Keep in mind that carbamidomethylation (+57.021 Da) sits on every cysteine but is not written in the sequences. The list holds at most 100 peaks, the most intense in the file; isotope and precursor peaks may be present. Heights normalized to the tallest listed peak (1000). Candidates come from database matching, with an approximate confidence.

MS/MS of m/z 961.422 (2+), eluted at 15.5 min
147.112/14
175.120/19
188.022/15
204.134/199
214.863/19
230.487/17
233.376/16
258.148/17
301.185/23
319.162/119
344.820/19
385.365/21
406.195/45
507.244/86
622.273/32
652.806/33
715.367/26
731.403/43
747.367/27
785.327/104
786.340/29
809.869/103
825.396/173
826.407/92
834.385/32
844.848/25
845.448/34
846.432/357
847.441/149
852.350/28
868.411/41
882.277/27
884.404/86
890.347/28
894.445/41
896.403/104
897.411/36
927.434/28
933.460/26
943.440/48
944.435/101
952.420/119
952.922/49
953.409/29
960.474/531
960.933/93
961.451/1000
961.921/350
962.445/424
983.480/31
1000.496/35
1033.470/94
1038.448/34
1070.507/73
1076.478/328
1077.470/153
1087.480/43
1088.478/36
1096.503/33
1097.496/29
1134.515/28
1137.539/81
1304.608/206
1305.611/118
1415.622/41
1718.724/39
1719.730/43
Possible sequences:
  STDGQEPHSVVYDTSN[Deamidated]GK | very high, 99%
Modified residues: deamidation on N16
Elemental formula: C79H120N22O34
Calculated monoisotopic mass: 1920.8337 Da
Matched intensity: 26%
Measured neutral mass: 1920.829 Da
Order taken from the database: S1-D3, G4-E6, P7-H8
Fragment ions: y1 (147.112), y2 (204.134), y3 (319.162), y4 (406.195), y5 (507.244), y6 (622.273), y7 (785.327), y8 (884.404), y9 (983.480), y10 (1070.507), y12 (1304.608), y12 2+ (652.806), y15 2+ (809.869), b8 (852.350), b10 (1038.448), b11 (1137.539), b13 (1415.622), b16 (1718.724), precursor-H2O 2+ (952.420), precursor-H2O 2+ isotope (952.922), y12 isotope (1305.611), b16 isotope (1719.730)

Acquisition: Sample: Homo sapiens. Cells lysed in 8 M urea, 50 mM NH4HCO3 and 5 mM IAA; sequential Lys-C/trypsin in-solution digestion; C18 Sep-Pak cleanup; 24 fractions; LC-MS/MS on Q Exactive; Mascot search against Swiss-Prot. The sample: run type: fraction series; strain: Hep3B; material: cells; health: hepatocellular carcinoma; method: Q Exactive, data-dependent LC-MS/MS; fraction: fraction 15. The experiment used HCD for fragmentation.